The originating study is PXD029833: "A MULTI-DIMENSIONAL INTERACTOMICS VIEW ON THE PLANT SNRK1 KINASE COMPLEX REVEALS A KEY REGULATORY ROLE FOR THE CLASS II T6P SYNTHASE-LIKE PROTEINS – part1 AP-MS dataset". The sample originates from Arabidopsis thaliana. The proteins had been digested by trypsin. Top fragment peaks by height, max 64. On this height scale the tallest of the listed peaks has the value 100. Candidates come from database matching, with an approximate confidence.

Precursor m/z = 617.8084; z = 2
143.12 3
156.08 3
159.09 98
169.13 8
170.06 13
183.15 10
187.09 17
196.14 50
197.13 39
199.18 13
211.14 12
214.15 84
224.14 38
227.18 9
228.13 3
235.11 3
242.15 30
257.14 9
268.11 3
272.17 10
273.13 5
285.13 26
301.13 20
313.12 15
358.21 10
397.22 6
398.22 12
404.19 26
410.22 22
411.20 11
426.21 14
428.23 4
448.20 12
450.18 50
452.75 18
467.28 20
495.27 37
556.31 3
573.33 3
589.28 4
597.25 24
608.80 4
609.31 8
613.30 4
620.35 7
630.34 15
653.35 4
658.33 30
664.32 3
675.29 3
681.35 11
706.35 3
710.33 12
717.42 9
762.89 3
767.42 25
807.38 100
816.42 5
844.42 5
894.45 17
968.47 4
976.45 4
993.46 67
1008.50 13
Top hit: QIWPLFHYM
Conf.: low, 50%
Lower-ranked matches: QLWPLFHYM, low, 50%
These differ only by I and L, which have the same mass.
Matched peaks for the leading candidate: 807.38 [y6]; 159.09 [imm(W)]; 214.15 [a2]; 993.46 [y7]; 450.18 [y3]; 224.14 [b2-18]; 495.27 [internal PLFH]; 242.15 [b2]; 658.33 [internal PLFHY]; 404.19 [y6^2]; 285.13 [internal FH]; 767.42 [b6-18]; 410.22 [b3-18]; 301.13 [internal HY]; 452.75 [b7-18^2]; 313.12 [y2]; 211.14 [internal PL]; 398.22 [internal LFH]; 710.33 [y5]; 411.20 [b3-17]; 183.15 [internal PL-28]; 358.21 [internal PLF]; 257.14 [internal FH-28]; 620.35 [b5-18]; 397.22 [internal IWP]; 273.13 [internal HY-28]; 608.80 [prec-18^2]; 428.23 [b3]